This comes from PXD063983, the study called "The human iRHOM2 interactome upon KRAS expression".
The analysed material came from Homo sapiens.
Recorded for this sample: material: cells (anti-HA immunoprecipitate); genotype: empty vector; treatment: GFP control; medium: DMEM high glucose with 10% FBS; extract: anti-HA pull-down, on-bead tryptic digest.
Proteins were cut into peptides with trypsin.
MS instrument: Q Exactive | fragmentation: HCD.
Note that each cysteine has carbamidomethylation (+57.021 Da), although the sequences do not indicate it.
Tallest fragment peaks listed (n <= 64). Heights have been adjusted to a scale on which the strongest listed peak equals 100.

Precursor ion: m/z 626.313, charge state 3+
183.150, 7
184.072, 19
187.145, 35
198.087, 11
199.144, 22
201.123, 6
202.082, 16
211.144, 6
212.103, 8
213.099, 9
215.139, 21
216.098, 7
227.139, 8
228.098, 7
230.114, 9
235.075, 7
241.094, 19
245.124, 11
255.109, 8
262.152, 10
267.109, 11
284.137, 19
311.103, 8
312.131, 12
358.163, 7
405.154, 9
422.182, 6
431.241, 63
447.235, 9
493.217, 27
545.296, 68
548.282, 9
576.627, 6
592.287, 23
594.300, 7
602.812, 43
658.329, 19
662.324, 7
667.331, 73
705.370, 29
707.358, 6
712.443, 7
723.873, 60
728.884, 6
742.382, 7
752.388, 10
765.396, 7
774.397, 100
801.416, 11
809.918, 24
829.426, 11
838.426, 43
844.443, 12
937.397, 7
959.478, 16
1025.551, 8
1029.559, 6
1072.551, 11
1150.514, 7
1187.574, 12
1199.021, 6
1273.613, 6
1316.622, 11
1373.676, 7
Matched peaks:
- y2 +SR, 262.152
- y3 +C, 422.182
- y4 +A, 493.217
- y5 +V, 592.287
- y6 +L, 705.370
- y7²⁺ +R, 431.241
- y9²⁺ +LD, 545.296
- y10²⁺ +D, 602.812
- y11²⁺ +E, 667.331
- y12²⁺ +L, 723.873
- y13²⁺ +T, 774.397
- y14²⁺ +A, 809.918
- y15²⁺ +G, 838.426
- b3 +GGS, 202.082
- y2-NH3, 245.124
- y3-NH3, 405.154
- y7-NH3, 844.443
- y8-NH3, 959.478
- y9-NH3, 1072.551
- y10-NH3, 1187.574
- y10-NH3²⁺, 594.300
- y11-NH3, 1316.622
- y11-H2O²⁺, 658.329
- y13-H2O²⁺, 765.396
- y15-H2O²⁺, 829.426
- b3-H2O, 184.072
- b4-H2O, 241.094
- b5-H2O, 312.131
- internal-TL-CO, 187.145
- internal-SGA-H2O, 198.087
- internal-GAT-H2O, 212.103
- internal-TL, 215.139
- internal-SGA, 216.098
- internal-GAT, 230.114
- internal-LED, 358.163
Best hit: GGSGATLEDLDRLVACSR, probability 99%
Formula: C75H129N25O29S | Monoisotopic mass: 1875.9109 Da | Share of listed intensity explained: 78% | Bonds covered: 13 of 17 | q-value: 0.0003 | Measured neutral mass: 1875.917 Da | Order taken from the database: G1-S3, L10-D11, S17-R18